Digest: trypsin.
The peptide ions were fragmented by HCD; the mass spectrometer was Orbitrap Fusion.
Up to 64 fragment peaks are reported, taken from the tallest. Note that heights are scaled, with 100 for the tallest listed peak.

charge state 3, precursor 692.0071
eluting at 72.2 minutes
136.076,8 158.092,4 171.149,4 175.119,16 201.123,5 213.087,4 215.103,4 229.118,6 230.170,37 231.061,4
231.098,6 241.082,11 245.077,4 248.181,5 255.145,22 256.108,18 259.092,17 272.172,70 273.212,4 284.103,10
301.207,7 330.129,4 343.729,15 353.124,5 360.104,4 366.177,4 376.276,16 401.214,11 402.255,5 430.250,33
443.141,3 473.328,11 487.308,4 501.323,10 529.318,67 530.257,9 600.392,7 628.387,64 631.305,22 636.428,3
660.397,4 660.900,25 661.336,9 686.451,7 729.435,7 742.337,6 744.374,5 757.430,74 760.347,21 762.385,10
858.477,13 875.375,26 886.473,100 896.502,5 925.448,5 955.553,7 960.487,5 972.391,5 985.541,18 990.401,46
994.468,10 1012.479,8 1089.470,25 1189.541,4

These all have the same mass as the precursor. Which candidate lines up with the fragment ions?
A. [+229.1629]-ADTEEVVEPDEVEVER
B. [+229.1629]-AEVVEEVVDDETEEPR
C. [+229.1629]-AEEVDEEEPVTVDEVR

(B)
How many b and y ions match? 2 for A, 16 for B and 3 for C.

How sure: confident
Peak labels: 158.092 = y(1)-NH3+, 175.119 = y(1)+, 201.123 = int. EV-CO, 213.087 = int. ET-H2O, 215.103 = int. VD, 229.118 = int. EV, 230.170 = tag ion, 231.061 = int. DD, 231.098 = int. ET, 241.082 = int. EE-H2O, 245.077 = int. DE, 255.145 = y(2)-NH3+, 259.092 = int. EE, 272.172 = y(2)+, 273.212 = a(1)+, 301.207 = b(1)+, 330.129 = int. VDD, 360.104 = int. DDE, 401.214 = y(3)+, 402.255 = a(2)+, 430.250 = b(2)+, 501.323 = a(3)+, 529.318 = b(3)+, 530.257 = y(4)+, 600.392 = a(4)+, 628.387 = b(4)+, 631.305 = y(5)+, 729.435 = a(5)+, 742.337 = y(6)-H2O+, 757.430 = b(5)+, 760.347 = y(6)+, 858.477 = a(6)+, 875.375 = y(7)+, 886.473 = b(6)+, 972.391 = y(8)-H2O+, 985.541 = b(7)+, 990.401 = y(8)+, 1089.470 = y(9)+